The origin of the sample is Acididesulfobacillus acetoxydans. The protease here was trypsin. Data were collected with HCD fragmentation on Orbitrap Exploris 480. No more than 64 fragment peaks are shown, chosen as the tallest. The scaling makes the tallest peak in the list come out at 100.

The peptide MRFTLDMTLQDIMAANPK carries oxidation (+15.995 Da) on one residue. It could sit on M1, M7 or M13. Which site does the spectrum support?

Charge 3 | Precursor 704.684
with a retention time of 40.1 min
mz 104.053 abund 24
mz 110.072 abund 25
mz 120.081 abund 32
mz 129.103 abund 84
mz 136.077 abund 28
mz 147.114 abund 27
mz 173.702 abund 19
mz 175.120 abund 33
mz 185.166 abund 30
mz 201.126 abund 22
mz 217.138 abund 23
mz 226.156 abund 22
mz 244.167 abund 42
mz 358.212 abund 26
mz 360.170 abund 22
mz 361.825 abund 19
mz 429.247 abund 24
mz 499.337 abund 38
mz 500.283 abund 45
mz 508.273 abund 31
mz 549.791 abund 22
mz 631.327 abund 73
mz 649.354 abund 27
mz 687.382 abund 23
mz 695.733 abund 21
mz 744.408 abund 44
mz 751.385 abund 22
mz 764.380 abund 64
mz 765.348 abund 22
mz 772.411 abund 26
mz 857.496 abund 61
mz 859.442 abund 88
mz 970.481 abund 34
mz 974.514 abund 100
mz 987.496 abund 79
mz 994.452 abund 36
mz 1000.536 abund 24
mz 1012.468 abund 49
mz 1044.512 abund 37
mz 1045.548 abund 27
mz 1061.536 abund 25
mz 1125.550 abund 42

Agreement with b5 at 649.354 and b6 at 764.380 is found for M7 but not for M1. A fit to y8 at 859.442, y9 at 987.496 and b8 at 1012.468 is obtained with M7 and not with M13. M7 is the modified position, so the peptide reads MRFTLDM[Oxidation]TLQDIMAANPK.

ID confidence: confident
Assignments:
104.053  imm. M
120.081  imm. F
129.103  y1-H2O
147.114  y1
226.156  y2-H2O
244.167  y2
358.212  y3
429.247  y4
500.283  y5
631.327  y6
649.354  b5
744.408  y7
764.380  b6
859.442  y8
970.481  y9-NH3
987.496  y9
994.452  b8-H2O
1012.468  b8
1125.550  b9